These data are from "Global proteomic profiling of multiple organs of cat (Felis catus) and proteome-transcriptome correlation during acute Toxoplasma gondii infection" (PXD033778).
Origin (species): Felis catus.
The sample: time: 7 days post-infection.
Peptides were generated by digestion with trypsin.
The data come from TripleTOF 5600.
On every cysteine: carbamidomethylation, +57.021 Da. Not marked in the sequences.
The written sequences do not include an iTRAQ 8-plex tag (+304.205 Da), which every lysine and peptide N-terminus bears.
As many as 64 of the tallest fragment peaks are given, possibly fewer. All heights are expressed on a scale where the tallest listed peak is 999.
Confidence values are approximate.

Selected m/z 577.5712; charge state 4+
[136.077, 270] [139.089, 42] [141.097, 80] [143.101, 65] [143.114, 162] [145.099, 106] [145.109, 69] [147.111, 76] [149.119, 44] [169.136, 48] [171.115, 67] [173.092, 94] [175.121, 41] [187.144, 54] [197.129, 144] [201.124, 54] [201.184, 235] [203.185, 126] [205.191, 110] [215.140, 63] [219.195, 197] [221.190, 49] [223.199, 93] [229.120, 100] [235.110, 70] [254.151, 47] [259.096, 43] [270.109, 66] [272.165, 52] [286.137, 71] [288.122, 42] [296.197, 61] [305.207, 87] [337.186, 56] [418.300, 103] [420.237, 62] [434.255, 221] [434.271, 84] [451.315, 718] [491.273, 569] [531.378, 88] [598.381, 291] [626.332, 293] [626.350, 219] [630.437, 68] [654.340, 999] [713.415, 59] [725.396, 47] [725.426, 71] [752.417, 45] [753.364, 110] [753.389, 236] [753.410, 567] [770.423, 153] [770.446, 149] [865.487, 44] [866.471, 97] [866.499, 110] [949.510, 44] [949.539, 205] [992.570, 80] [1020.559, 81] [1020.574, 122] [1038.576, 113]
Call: EGYVLTAVEGTIGDFK [high]
Mods: only the fixed ones
Monoisotopic mass: 2306.2619 Da
Error: -2.7 ppm
Intensity explained: 59%
Precursor neutral mass: 2306.256 Da
Residues whose order the peaks leave open: T6-A7, V8-I12
Interpreted peaks: 136.077: Y immonium | 145.099: internal TA-CO | 173.092: internal TA | 187.144: internal LT-CO | 197.129: internal LT-H2O | 201.124: internal VE-CO | 215.140: internal LT | 229.120: internal VE | 286.137: internal VEG | 434.255: b1 | 451.315: y1 | 491.273: b2 | 598.381: y2 | 626.350: a3 | 654.340: b3 | 713.415: y3 | 752.417: y4-H2O | 753.410: b4 | 770.446: y4 | 866.499: b5 | 949.539: b6-H2O | 1020.574: b7-H2O | 1038.576: b7